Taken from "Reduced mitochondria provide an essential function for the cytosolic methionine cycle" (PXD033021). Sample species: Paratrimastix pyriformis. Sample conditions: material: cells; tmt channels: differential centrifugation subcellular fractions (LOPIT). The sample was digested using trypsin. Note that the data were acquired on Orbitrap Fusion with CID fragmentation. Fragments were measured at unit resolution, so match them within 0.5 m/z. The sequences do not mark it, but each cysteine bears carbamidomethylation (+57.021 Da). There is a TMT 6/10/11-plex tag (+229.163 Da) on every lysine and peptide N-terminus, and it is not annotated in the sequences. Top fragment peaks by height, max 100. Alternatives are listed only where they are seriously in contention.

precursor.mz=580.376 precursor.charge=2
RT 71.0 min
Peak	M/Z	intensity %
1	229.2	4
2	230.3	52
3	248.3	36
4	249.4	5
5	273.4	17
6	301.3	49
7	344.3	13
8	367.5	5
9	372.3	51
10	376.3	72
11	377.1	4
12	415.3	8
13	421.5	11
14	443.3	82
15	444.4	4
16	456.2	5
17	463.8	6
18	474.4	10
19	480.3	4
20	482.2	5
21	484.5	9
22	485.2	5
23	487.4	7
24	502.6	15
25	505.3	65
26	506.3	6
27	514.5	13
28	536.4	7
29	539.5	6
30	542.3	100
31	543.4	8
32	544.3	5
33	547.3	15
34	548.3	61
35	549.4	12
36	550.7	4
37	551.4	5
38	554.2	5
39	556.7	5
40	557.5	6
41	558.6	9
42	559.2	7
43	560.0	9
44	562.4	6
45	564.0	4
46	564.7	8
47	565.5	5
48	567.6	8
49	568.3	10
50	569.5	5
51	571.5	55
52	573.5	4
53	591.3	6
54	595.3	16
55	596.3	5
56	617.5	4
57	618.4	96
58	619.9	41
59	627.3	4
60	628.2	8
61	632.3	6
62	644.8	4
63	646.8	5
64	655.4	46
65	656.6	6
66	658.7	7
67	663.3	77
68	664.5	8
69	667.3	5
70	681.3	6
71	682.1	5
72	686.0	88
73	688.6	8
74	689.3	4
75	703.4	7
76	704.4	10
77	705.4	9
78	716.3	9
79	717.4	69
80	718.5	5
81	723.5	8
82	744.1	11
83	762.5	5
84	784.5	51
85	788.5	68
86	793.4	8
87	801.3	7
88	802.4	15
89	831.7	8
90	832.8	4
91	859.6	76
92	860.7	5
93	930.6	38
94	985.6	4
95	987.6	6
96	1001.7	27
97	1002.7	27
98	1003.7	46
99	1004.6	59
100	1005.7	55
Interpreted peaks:
y1+	376.3
y2+	505.3
y3+	618.4
y4+	717.4
y5+	788.5
y6+	859.6
b1+	301.3
b2+	372.3
b3+	443.3
b4+	542.3
b5+	655.4
b6+	784.5
y2-H2O+	487.4
y6-H2O++	421.5
a2+	344.3
a3+	415.3
p-H2O++	571.5
b3+ iso1	444.4
y2+ iso1	506.3
b4+ iso1	543.4
b5+ iso1	656.6
y4+ iso1	718.5
y6+ iso1	860.7
Candidate: AAAVIEK
Posterior probability: 99%
Modifications: only the fixed ones | Molecular formula: C47[13C]8H96N10[15N]2O14 | Cleavages seen: 6 of 6 | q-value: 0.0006 | Organism: Paratrimastix pyriformis | Precursor neutral mass: 1158.737 Da | Residues whose order the peaks leave open: none